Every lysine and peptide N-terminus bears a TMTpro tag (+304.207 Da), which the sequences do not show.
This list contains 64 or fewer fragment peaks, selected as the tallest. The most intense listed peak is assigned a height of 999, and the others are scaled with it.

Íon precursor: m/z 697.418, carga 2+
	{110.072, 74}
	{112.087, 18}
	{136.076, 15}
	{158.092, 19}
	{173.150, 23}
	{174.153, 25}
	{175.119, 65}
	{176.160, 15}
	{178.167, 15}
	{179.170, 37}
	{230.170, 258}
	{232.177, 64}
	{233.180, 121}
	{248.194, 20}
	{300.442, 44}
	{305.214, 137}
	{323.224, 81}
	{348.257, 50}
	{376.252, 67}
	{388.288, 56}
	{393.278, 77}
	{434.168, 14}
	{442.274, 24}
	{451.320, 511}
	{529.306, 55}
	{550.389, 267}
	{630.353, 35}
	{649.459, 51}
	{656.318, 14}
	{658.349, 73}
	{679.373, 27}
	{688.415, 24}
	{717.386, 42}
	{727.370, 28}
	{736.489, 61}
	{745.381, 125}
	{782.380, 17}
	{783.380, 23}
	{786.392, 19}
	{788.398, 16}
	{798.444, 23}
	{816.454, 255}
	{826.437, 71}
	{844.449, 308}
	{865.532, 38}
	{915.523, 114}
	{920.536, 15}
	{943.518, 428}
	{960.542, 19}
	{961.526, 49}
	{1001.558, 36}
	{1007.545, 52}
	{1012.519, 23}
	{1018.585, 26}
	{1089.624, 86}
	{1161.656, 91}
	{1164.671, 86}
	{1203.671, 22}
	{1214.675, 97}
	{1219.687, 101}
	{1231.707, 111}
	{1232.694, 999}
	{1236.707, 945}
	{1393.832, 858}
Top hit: AH[+15.9949]ESVVK
Est. probability: 0.90
Also possible: none in contention
Modifications: oxidation on H2 | Intensity explained: 49% | Backbone bonds with an ion: 6 of 6 | Taxon: Homo sapiens | Observed mass: 1392.821 Da
Assigned peaks: H immonium at 110.072, tag ion at 305.214, a1+ at 348.257, b1+ at 376.252, y1+ at 451.320, b2+ at 529.306, y2+ at 550.389, a3+ at 630.353, y3+ at 649.459, b3+ at 658.349, precursor-H2O++ at 688.415, a4+ at 717.386, b4-H2O+ at 727.370, y4+ at 736.489, b4+ at 745.381, a5+ at 816.454, b5-H2O+ at 826.437, b5+ at 844.449, y5+ at 865.532, a6+ at 915.523, b6+ at 943.518, y6-NH3+ at 1001.558, y6+ at 1018.585, precursor+ at 1393.832

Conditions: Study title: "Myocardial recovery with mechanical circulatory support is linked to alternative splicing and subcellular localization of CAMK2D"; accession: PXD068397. This one is from Homo sapiens. Cleaved with trypsin. Measurements were performed with Q Exactive HF-X as the instrument. Processing: isotope clusters collapsed and converted to charge 1; other peaks left as measured.